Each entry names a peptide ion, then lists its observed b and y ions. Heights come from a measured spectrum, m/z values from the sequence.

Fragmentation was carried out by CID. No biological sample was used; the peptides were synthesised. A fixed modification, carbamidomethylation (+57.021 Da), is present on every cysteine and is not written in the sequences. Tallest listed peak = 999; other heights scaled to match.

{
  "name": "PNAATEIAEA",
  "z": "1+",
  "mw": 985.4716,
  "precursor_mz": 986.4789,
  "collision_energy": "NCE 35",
  "moz": [283.140, 354.177, 455.225, 584.267, 633.309, 697.352, 704.346, 768.389, 775.383, 889.426, 897.431],
  "intensity": [10, 50, 30, 210, 40, 370, 20, 330, 20, 10, 999],
  "label": ["b_3+", "b_4+", "b_5+", "b_6+", "y_6+", "b_7+", "y_7+", "b_8+", "y_8+", "y_9+", "b_9+"]
}

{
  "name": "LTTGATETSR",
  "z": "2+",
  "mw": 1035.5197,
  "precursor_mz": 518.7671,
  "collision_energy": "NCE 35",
  "moz": [175.119, 215.139, 262.151, 316.187, 332.667, 363.199, 373.208, 411.701, 444.245, 462.225, 492.241, 545.293, 593.289, 664.326, 674.336, 721.348, 775.383, 822.395, 862.415, 923.443],
  "intensity": [30, 240, 70, 10, 10, 120, 50, 699, 240, 140, 430, 50, 470, 150, 70, 320, 70, 999, 20, 50],
  "label": ["y_1+", "b_2+", "y_2+", "b_3+", "y_6++", "y_3+", "b_4+", "y_8++", "b_5+", "y_9++", "y_4+", "b_6+", "y_5+", "y_6+", "b_7+", "y_7+", "b_8+", "y_8+", "b_9+", "y_9+"]
}

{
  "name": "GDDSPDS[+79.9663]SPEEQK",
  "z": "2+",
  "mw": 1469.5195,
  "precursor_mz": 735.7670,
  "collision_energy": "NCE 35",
  "moz": [275.171, 288.083, 359.174, 375.115, 404.214, 500.187, 533.257, 548.713, 587.194, 592.229, 630.309, 649.743, 717.341, 754.193, 841.225, 884.340, 938.278, 999.367, 1067.320, 1096.419, 1183.451, 1196.363, 1324.421],
  "intensity": [100, 20, 10, 240, 60, 260, 40, 430, 170, 470, 480, 200, 999, 10, 60, 80, 20, 90, 40, 420, 50, 90, 50],
  "label": ["y_2+", "b_3+", "y_6++", "b_4+", "y_3+", "y_8++", "y_4+", "y_9++", "b_6+", "y_10++", "y_5+", "y_11++", "y_6+", "b_7+", "b_8+", "y_7+", "b_9+", "y_8+", "b_10+", "y_9+", "y_10+", "b_11+", "b_12+"]
}